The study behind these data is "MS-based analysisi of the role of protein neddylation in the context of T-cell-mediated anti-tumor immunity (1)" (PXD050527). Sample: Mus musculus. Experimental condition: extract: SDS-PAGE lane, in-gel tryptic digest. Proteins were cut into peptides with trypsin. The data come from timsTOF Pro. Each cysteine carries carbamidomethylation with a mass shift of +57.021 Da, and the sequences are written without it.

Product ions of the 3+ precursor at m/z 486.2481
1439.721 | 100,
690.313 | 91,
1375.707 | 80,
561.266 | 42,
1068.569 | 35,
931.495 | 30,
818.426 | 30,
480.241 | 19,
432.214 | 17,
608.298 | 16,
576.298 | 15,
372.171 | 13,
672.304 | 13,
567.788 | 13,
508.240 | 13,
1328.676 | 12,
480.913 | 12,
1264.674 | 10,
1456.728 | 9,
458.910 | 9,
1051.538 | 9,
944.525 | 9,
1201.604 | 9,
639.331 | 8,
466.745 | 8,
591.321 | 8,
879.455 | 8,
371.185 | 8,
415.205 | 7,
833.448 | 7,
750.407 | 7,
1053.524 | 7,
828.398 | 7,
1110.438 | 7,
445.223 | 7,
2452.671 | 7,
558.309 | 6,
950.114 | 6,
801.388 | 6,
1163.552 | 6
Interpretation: QLM(ox)HLKEEQER
Assignment confidence: firm, 99%
Other contenders: none close
Modified residues: oxidation on M3
Mass error: +5.8 ppm
Explained intensity: 49%
Bonds covered: 7 of 10
Observed mass: 1455.722 Da
Order not shown by the fragments: E8-R11
Marked peaks:
mz,ion
561.266,y4
690.313,y5
931.495,y7
1068.569,y8
608.298,y9++
1328.676,y10
639.331,b5
415.205,y3-NH3
672.304,y5-H2O
801.388,y6-NH3
1051.538,y8-NH3
576.298,y9-CH4SO++
1264.674,y10-CH4SO
371.185,b3-H2O
508.240,b4-H2O
750.407,b6-NH3
879.455,b7-NH3
480.241,precursor-H2O+++
1456.728,precursor